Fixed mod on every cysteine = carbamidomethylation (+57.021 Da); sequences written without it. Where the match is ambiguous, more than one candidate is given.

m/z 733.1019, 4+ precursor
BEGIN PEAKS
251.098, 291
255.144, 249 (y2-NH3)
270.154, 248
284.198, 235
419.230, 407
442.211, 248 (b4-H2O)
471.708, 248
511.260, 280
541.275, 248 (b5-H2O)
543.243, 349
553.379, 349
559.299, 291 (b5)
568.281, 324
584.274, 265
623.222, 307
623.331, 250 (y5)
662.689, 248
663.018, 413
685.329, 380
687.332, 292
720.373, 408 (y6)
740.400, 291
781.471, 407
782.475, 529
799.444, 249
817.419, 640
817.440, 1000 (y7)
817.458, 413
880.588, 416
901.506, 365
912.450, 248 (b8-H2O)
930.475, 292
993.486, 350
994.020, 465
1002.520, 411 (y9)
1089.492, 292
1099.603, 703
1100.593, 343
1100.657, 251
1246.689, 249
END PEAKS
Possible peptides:
  MQSLVQWGLDSYDYLQNAPPGFFPR	60%
Observed mass: 2928.378 Da

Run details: Biological source: Homo sapiens. Recorded for this sample: material: induced pluripotent stem cells; strain: 32R1-P32. The digesting enzyme was trypsin. Data acquired on TripleTOF 5600.